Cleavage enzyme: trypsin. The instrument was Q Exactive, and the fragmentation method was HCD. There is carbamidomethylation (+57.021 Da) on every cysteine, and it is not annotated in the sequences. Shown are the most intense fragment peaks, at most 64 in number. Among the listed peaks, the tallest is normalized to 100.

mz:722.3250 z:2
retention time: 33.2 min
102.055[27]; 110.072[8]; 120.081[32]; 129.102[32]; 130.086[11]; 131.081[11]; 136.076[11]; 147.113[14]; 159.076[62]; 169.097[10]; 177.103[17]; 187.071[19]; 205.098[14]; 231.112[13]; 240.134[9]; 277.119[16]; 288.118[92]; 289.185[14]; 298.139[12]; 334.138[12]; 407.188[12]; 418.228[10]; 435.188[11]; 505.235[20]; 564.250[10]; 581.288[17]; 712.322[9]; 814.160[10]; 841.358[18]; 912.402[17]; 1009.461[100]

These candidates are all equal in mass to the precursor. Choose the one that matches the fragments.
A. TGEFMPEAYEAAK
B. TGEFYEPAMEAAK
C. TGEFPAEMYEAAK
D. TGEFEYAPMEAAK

Choice C (TGEFPAEMYEAAK).

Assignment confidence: 0.99
Fragment matches:
y9 1009.46
b3 288.12
b2 159.08
y1-H2O 129.10
Imm-F 120.08
Imm-E 102.06
y9(2+) 505.24
internal GE 187.07
y8 912.40
y5 581.29
internal EF 277.12
y3 289.19
y1 147.11
internal PAE 298.14
a4 407.19
internal GEF 334.14
a2 131.08
y1-NH3 130.09
b4 435.19
Imm-Y 136.08
y4 418.23
internal PA 169.10
y6 712.32